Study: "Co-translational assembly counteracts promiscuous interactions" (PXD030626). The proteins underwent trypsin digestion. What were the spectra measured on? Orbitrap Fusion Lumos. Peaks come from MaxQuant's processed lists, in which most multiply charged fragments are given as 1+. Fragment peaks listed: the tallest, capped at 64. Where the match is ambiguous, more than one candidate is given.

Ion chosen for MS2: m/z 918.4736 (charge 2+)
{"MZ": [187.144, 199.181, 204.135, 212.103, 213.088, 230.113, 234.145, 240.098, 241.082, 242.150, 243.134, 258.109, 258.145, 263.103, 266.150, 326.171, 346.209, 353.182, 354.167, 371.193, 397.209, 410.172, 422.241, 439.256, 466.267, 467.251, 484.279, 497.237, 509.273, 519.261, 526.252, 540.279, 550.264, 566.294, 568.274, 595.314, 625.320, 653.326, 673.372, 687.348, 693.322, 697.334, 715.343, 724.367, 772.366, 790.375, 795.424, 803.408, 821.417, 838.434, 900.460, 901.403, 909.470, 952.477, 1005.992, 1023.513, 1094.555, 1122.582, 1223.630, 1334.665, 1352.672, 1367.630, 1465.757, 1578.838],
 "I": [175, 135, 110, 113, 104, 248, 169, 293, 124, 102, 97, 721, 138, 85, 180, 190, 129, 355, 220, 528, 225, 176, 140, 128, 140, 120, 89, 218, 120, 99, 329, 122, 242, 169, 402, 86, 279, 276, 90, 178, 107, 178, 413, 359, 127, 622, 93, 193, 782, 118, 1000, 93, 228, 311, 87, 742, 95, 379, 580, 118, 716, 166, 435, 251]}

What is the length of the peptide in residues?
It contains 16 residues.

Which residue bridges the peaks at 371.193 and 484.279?
The gap equals 113.086 and corresponds to leucine or isoleucine (L/I), which has a residue mass of 113.084.

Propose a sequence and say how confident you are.
QEIIETVANNVVEYSK
How sure: near certain, 99%

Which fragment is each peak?
ion	m/z
a2	230.113
y2	234.145
b2-H2O	240.098
b2-NH3	241.082
int EI	243.134
b2	258.109
b3-H2O	353.182
b3-NH3	354.167
b3	371.193
y3	397.209
b4-H2O	466.267
b4-NH3	467.251
b4	484.279
y4	526.252
b5-H2O	595.314
y5	625.320
b7-H2O	795.424
y7	838.434
precursor-H2O++	909.470
y8	952.477
y9	1023.513
b10-H2O	1094.555
y10	1122.582
y11	1223.630
y12-H2O	1334.665
y12	1352.672
y13	1465.757
y14	1578.838

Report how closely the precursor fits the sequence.
From the calculated m/z, 918.4729, an error of +0.8 ppm follows.

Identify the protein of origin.
mRNA-binding protein PUF3 (PUF3, Q07807), residues 755 to 770.

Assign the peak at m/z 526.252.
That peak, m/z 526.252, is y4: the last 4 residues (EYSK), charge 1+.

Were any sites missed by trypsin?
No missed cleavages.